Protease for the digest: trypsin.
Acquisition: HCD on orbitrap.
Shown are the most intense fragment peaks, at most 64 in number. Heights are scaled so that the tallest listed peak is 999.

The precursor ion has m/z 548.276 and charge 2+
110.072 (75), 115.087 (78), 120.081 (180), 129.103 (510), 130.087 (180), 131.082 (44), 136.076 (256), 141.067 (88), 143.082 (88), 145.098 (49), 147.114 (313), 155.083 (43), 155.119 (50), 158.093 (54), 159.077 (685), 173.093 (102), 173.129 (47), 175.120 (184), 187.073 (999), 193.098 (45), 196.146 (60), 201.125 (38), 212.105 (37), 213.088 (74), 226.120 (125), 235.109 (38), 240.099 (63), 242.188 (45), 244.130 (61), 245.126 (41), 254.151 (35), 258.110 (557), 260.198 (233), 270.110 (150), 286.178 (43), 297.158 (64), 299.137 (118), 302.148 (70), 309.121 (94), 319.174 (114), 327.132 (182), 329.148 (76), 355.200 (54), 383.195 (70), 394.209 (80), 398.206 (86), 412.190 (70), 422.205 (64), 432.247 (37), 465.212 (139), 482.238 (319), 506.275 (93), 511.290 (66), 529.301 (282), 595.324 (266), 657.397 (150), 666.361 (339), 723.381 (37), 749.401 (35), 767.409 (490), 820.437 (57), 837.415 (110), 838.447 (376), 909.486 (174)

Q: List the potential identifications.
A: DAAATAVYGTR
Confidence: 99%
Alternative assignments: nothing close

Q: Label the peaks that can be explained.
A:
187.073	b2
159.077	a2
258.110	b3
767.409	y7
838.447	y8
666.361	y6
595.324	y5
136.076	imm(Y)
175.120	y1
909.486	y9
226.120	int(AAT-H2O)
173.093	int(AT)
143.082	int(AA)
115.087	int(AA-CO)
329.148	b4
240.099	b3-H2O
244.130	int(AAT)
820.437	y8-H2O
158.093	y1-NH3
145.098	int(AT-CO)
155.083	int(AT-H2O)
749.401	y7-H2O